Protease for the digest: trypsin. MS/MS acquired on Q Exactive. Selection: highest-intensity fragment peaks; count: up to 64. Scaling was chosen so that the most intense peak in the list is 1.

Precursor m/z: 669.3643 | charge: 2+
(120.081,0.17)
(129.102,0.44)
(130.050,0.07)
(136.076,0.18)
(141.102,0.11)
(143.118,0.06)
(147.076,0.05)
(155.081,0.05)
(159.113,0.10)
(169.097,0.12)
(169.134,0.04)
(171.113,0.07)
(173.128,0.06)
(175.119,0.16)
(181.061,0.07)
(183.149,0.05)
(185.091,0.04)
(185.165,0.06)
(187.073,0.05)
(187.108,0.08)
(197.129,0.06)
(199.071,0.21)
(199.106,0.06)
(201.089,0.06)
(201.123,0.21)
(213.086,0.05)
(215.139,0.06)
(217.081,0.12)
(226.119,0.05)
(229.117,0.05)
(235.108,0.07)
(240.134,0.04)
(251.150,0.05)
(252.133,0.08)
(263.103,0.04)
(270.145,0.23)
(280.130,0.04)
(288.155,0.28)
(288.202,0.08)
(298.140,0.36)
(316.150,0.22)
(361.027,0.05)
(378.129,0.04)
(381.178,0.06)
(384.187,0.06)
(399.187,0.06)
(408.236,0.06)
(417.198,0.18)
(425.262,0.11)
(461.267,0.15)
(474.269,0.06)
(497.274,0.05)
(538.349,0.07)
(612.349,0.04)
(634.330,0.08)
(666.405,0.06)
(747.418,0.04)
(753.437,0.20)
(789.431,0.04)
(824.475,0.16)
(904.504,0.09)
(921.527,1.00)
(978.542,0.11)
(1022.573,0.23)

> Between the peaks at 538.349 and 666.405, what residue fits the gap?
The distance between the peaks is 128.056, which fits the residue mass of glutamine (Q), 128.059.

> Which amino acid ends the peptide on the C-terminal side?
Arginine, R.

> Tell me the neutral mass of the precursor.
1336.714 Da, which is the difference m/z − 1.00728 multiplied by 2.

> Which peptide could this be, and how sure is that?
(+42.01)-SSVTPASQIHLR
ID confidence: near certain

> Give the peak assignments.
b1 at 130.05; int. PA-CO at 141.10; int. SV-CO at 159.11; int. PA at 169.10; int. TP-CO at 171.11; int. VT-CO at 173.13; y1 at 175.12; int. SV at 187.11; b2-H2O at 199.07; int. TP at 199.11; int. VT at 201.12; b2 at 217.08; int. IH at 251.15; int. TPA-H2O at 252.13; int. TPA at 270.15; a3 at 288.16; y2 at 288.20; b3-H2O at 298.14; b3 at 316.15; int. PASQ at 384.19; b4-H2O at 399.19; y3-NH3 at 408.24; b4 at 417.20; y3 at 425.26; y8++ at 461.27; int. PASQI at 497.27; y4 at 538.35; int. PASQIH at 634.33; y5 at 666.41; y6 at 753.44; y7 at 824.48; y8-NH3 at 904.50; y8 at 921.53; y9 at 1022.57

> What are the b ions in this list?
b1, b2, b3 and b4.

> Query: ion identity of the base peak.
m/z: 921.527 | Ion: y8 | Description: the last 8 residues (PASQIHLR), charge 1+

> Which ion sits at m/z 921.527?
Peak m/z 921.527 -> y8: the last 8 residues (PASQIHLR), charge 1+.